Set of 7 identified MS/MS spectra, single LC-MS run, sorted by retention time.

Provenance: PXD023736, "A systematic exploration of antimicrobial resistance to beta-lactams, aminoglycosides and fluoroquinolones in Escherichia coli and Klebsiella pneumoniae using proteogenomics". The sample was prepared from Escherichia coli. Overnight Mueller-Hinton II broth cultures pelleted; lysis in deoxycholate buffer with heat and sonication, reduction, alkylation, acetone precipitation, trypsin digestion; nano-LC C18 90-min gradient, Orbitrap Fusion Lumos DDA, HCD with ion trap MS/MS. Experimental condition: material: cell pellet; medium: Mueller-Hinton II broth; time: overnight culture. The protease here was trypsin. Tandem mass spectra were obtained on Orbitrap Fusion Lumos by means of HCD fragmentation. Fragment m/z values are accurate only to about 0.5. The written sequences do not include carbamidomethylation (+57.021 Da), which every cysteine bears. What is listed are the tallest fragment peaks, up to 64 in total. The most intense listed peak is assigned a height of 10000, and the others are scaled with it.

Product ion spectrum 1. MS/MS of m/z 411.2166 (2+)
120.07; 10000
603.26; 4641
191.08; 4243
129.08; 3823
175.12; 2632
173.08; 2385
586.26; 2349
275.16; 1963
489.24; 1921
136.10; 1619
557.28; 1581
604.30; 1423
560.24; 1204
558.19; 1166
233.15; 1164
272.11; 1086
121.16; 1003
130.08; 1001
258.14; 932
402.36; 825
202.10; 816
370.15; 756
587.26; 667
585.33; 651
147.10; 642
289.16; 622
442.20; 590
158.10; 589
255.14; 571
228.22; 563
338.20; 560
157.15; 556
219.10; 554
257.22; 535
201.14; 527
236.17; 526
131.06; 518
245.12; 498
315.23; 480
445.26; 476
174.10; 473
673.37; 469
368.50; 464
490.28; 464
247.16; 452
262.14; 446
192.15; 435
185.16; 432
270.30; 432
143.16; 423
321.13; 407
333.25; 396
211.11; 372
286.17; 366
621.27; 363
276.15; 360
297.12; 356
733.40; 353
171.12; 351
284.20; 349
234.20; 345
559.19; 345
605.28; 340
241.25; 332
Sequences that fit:
1. AFNSLNR: 98%
Calculated mass: 820.4192 Da
Neutral mass: 820.419 Da
Residues whose order the peaks leave open: A1-F2, S4-L5
Fragment annotation: 120.07 (imm(F)) | 157.15 (y1-H2O) | 158.10 (y1-NH3) | 175.12 (y1) | 191.08 (a2) | 201.14 (b2-H2O) | 219.10 (b2) | 272.11 (y2-NH3) | 289.16 (y2) | 315.23 (b3-H2O) | 333.25 (b3) | 489.24 (y4) | 490.28 (y4 isotope) | 585.33 (y5-H2O) | 586.26 (y5-NH3) | 587.26 (y5-NH3 isotope) | 603.26 (y5) | 604.30 (y5 isotope) | 733.40 (y6-NH3)

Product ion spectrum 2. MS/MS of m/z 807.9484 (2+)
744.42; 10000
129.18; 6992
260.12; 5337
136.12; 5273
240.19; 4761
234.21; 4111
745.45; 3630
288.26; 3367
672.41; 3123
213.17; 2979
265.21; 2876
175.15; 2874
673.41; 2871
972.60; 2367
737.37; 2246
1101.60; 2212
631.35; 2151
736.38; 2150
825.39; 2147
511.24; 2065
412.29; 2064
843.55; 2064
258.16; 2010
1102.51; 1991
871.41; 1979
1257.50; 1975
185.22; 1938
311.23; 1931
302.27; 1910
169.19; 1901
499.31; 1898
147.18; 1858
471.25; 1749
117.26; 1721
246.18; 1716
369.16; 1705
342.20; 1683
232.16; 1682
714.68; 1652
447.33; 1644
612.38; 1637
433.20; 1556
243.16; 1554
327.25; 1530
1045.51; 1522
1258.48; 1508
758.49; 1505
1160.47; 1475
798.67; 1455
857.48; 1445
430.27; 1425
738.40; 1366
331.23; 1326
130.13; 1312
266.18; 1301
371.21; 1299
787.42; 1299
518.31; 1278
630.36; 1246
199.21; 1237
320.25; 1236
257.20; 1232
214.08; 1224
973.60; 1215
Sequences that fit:
1. VCLGAEKIPSINVSK: 99%
Calculated mass: 1613.8811 Da
Neutral mass: 1613.882 Da
Residues whose order the peaks leave open: V1-C2, L3-G4, A5-E6, P9-I11, N12-V13
Fragment annotation: 129.18 (y1-H2O) | 147.18 (y1) | 232.16 (a2) | 234.21 (y2) | 260.12 (b2) | 412.29 (b4-H2O) | 430.27 (b4) | 447.33 (y4) | 612.38 (b6-H2O) | 630.36 (b6) | 744.42 (y7) | 745.45 (y7 isotope) | 758.49 (b7 or y14++) | 857.48 (y8) | 871.41 (b8)

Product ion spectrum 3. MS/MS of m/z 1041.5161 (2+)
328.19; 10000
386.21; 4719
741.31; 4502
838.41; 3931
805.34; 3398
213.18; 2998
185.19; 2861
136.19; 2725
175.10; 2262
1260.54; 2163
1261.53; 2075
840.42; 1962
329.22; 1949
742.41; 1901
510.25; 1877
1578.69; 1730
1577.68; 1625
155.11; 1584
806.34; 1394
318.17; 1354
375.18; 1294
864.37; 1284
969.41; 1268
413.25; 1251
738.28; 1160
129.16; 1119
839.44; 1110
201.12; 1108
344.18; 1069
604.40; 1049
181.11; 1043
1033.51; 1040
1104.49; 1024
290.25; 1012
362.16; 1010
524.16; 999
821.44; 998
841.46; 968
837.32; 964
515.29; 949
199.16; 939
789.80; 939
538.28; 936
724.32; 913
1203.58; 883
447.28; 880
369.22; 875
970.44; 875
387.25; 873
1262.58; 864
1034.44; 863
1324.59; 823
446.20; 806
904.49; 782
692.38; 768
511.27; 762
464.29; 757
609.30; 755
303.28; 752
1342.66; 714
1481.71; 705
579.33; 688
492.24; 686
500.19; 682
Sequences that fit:
1. LVDLPGYGYAEVPEEM[+15.9949]KR: 99%
Calculated mass: 2081.0139 Da
Neutral mass: 2081.018 Da
Residues whose order the peaks leave open: L1-V2, G6-Y7, G8-Y9, P13-E14, E15-M16
Fragment annotation: 136.19 (imm(Y)) | 175.10 (y1) | 185.19 (a2) | 213.18 (b2) | 303.28 (y2) | 328.19 (b3) | 413.25 (a4) | 510.25 (a5) | 538.28 (b5) | 579.33 (y4) | 805.34 (y6) | 806.34 (y6 isotope) | 821.44 (y14++) | 904.49 (y7) | 1033.51 (y8) | 1034.44 (y8 isotope) | 1104.49 (y9) | 1324.59 (y11)

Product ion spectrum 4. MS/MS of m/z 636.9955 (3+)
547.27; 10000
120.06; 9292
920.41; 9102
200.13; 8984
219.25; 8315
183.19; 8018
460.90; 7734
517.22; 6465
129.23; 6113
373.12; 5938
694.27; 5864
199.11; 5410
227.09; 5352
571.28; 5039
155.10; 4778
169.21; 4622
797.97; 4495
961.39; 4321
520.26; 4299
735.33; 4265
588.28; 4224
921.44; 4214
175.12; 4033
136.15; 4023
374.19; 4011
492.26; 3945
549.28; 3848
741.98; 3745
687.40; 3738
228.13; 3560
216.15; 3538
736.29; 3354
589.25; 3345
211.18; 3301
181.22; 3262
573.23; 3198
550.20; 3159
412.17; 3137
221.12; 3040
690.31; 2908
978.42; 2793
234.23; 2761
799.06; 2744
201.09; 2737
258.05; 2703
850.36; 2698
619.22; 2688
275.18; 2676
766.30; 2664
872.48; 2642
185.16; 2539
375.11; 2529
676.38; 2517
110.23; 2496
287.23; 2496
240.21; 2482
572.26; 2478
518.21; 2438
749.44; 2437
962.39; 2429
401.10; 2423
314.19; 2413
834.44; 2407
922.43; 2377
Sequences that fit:
1. GKGAVNYLSVPEFPTDSK: 90%
Calculated mass: 1907.9629 Da
Neutral mass: 1907.965 Da
Residues whose order the peaks leave open: G1-A4, V5-Y7, L8-V10, P11-E12, P14-D16, S17-K18
Fragment annotation: 120.06 (imm(F)) | 136.15 (imm(Y)) | 234.23 (y2) | 314.19 (b4) | 547.27 (y5) | 676.38 (y6-H2O) | 690.31 (b7) | 694.27 (y6) | 872.48 (b9-H2O) | 920.41 (y8) | 921.44 (y8 isotope)

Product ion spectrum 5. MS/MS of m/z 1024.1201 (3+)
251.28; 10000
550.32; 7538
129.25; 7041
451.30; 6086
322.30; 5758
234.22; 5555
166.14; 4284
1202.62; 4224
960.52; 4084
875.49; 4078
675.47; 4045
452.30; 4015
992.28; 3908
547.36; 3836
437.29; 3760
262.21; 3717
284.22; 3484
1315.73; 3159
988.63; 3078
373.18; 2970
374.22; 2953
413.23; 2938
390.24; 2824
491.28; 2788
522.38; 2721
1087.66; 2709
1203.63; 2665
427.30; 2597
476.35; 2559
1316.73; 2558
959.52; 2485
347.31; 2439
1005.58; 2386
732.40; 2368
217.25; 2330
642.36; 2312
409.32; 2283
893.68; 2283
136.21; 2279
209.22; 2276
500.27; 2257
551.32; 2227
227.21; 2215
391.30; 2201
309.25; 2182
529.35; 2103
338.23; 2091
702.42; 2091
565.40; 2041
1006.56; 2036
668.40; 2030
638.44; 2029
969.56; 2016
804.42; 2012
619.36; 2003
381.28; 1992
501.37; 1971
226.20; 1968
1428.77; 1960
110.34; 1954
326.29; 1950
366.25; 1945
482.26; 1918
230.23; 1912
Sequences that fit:
1. IHAEVPADESPEM[+15.9949]TEGYEGFYHLASM[+15.9949]K: 90%
Calculated mass: 3069.3372 Da
Neutral mass: 3069.338 Da
Residues whose order the peaks leave open: I1-H2, P6-P11, M13-Y21, S25-K27
Fragment annotation: 129.25 (y1-H2O) | 136.21 (imm(Y)) | 226.20 (b4++) | 251.28 (b2) | 322.30 (b3) | 381.28 (y3) | 451.30 (b4) | 452.30 (y4) | 522.38 (a5) | 547.36 (y5-H2O) | 550.32 (b5) | 551.32 (b5 isotope) | 565.40 (y5) | 638.44 (b12++) | 642.36 (y16+++) | 702.42 (y6)

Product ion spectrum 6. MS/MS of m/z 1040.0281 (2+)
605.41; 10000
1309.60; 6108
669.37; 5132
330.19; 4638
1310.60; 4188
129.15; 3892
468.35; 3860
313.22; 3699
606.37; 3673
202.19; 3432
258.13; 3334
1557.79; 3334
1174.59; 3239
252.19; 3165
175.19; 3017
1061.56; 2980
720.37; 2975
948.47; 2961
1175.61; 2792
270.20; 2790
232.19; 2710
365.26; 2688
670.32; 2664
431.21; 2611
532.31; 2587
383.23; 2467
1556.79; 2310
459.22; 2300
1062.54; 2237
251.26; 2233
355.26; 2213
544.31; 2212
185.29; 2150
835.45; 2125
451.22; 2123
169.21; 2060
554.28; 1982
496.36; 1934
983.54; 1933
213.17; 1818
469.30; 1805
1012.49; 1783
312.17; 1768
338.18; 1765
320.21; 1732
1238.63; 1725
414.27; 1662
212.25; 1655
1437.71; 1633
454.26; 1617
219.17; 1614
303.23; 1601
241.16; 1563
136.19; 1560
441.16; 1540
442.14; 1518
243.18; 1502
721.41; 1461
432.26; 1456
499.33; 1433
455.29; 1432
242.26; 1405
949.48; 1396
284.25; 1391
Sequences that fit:
1. SNQEPATILLIDDHPM[+15.9949]LR: 90%
Calculated mass: 2078.0466 Da
Neutral mass: 2078.042 Da
Residues whose order the peaks leave open: S1-N2, P5-I8, I11-D13, P15-L17
Fragment annotation: 175.19 (y1) | 202.19 (b2) | 270.20 (y2-H2O) | 312.17 (b3-H2O) | 313.22 (b3-NH3) | 330.19 (b3) | 431.21 (a4) | 441.16 (b4-H2O) | 459.22 (b4) | 532.31 (y4) | 669.37 (y5) | 670.32 (y5 isotope) | 1012.49 (y8) | 1238.63 (y10)

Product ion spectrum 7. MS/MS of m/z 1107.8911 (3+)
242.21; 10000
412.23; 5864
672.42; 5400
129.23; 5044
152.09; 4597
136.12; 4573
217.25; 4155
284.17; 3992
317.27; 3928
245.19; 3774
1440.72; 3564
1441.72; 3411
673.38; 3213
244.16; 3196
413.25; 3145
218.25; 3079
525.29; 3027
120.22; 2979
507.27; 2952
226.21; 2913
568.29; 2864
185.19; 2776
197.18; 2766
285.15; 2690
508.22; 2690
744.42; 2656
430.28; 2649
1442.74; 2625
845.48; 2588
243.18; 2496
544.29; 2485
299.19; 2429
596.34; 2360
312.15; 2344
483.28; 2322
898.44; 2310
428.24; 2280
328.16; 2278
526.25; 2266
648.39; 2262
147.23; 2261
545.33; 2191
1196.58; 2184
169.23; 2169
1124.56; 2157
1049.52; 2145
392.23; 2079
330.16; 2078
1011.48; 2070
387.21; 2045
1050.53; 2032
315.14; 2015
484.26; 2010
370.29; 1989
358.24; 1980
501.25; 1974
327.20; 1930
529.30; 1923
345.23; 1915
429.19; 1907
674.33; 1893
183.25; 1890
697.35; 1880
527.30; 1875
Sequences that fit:
1. GAIVGM[+15.9949]TGYGESAPADKLFPFFGFTAENIVAK: 90%
Calculated mass: 3320.6428 Da
Neutral mass: 3320.651 Da
Residues whose order the peaks leave open: G1-I3, V4-F19, P20-F21, G23-F24, A26-E27, V30-A31
Fragment annotation: 120.22 (imm(F)) | 129.23 (b2 or y1-H2O) | 136.12 (imm(Y)) | 147.23 (y1) | 242.21 (b3) | 299.19 (y3-H2O) | 317.27 (y3) | 370.29 (a5) | 412.23 (y4-H2O) | 430.28 (y4) | 525.29 (y10++) | 544.29 (y5) | 672.42 (y18+++ or y12++) | 744.42 (y7) | 845.48 (y8) | 1049.52 (y10) | 1196.58 (y11) | 1440.72 (y13) | 1441.72 (y13 isotope)